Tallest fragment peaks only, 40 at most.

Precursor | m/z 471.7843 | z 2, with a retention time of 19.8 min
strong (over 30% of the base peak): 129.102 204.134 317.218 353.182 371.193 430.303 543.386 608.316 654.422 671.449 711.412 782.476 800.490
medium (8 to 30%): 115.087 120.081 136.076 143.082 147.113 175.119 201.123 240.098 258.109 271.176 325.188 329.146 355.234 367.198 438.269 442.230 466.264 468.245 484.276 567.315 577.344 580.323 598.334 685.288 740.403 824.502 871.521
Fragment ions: y(1) 147.11 | y(4) 430.30 | y(9) 871.52 | b(4) 371.19 | b(5) 442.23 | y(1)-H2O 129.10 | y(2)-NH3 201.12 | b(4)-H2O 353.18
Hits:
1. ALADAAVLAK, likely, 65%
2. AALDAAVLAK, unlikely, 20%
Neutral mass: 941.554 Da

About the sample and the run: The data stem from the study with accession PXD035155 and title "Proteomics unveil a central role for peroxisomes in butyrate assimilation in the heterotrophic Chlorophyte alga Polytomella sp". Sampled organism(s): Polytomella sp. SAG 198.80. Sample conditions: strain: SAG 198.80; material: cells; medium: HBP medium with butyrate (1 gC/L); time: exponential growth phase. Digestion enzyme: trypsin. Instrument | Q Exactive HF.